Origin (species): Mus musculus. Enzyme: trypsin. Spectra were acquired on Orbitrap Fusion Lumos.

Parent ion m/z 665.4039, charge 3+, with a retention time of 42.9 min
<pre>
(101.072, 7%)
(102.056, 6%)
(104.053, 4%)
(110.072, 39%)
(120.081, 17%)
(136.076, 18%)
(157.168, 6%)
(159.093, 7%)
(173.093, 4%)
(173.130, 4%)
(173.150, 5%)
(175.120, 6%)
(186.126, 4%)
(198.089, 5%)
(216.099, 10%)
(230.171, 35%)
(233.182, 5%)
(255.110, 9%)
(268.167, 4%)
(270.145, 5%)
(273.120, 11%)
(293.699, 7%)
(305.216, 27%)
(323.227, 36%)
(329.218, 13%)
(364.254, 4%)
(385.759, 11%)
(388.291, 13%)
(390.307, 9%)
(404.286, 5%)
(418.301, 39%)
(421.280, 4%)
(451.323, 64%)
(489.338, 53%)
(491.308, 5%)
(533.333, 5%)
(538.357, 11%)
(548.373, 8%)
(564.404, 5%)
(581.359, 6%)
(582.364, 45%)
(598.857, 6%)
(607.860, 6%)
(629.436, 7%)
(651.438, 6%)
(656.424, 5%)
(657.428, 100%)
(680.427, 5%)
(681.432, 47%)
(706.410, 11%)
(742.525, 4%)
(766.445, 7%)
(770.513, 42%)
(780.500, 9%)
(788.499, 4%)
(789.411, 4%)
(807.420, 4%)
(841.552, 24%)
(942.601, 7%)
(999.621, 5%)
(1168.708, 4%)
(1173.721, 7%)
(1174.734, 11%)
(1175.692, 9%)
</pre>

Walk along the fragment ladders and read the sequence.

The neutral mass is 1993.190 Da for the 3+ precursor at m/z 665.4039.

The y series is read from the C-terminus and starts from water plus a proton (19.018):
y1 451.323: +432.305 = K(+304.21)
y2 582.364: +131.041 = M
y3 681.432: +99.068 = V
y4 780.500: +99.068 = V
Last y ion to whole peptide (MH+): 1213.70 = a gap that this step does not resolve

b ladder as read from the N-terminus, with a proton (1.007) as the base:
b1 418.301: +417.294 = L/I with the terminal +304.21
b2 489.338: +71.037 = A
b4 657.428: +168.090 = a gap that fits A + P (order open)
b5 770.513: +113.085 = L/I
b6 841.552: +71.039 = A
b7 942.601: +101.049 = T
b8 999.621: +57.020 = G

Joining the ladders at b 999.621 and y 780.500: 215.08 = a gap that fits N + T, or Q + S (order open)

The steps fix (+304.21)-LA(168.090 Da)LATG(215.08 Da)VVMK(+304.21), where a mass stands for residues that they leave open. Any L could be I.

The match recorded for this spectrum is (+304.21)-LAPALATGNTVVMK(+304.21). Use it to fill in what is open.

168.090 Da is PA, whose residues add up to 168.090.
215.08 Da is NT, whose residues add up to 215.091.
The peptide's calculated mass is 1993.189 Da.

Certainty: 99%
Fragment assignments: {"657.428": "b4", "451.323": "y1", "489.338": "b2", "681.432": "y3", "582.364": "y2", "770.513": "b5", "418.301": "b1", "305.216": "tag ion", "841.552": "b6", "273.120": "TGN internal", "216.099": "NT internal", "255.110": "TGN-H2O internal", "780.500": "y4", "390.307": "a1", "629.436": "a4", "942.601": "b7", "999.621": "b8", "198.089": "NT-H2O internal", "104.053": "imm. M", "173.093": "AT internal"}